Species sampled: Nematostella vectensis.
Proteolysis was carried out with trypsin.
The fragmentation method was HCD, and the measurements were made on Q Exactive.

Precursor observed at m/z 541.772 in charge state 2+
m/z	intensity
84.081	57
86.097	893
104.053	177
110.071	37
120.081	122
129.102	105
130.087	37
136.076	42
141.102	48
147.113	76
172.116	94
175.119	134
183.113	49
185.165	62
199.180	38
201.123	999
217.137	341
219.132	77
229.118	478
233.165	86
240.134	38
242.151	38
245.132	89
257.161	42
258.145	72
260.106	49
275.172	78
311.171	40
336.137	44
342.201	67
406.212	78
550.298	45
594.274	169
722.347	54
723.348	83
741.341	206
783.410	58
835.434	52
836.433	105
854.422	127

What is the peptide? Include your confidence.
DILFGMMQK [99%]

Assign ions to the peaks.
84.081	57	K-NH3 immonium
86.097	893	L/I immonium
104.053	177	M immonium
110.071	37	?
120.081	122	F immonium
129.102	105	y1-H2O
130.087	37	y1-NH3
136.076	42	?
141.102	48	?
147.113	76	y1
172.116	94	?
175.119	134	?
183.113	49	?
185.165	62	?
199.180	38	?
201.123	999	a2
217.137	341	?
219.132	77	?
229.118	478	b2
233.165	86	?
240.134	38	?
242.151	38	?
245.132	89	?
257.161	42	y2-H2O
258.145	72	y2-NH3
260.106	49	internal MQ
275.172	78	y2
311.171	40	?
336.137	44	internal FGM
342.201	67	b3
406.212	78	y3
550.298	45	?
594.274	169	y5
722.347	54	?
723.348	83	?
741.341	206	y6
783.410	58	?
835.434	52	?
836.433	105	?
854.422	127	y7

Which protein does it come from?
CS domain-containing protein (NEMVEDRAFT_v1g245344, A7SHP9), residues 556 to 564.

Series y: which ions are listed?
y1, y2, y3, y5, y6 and y7.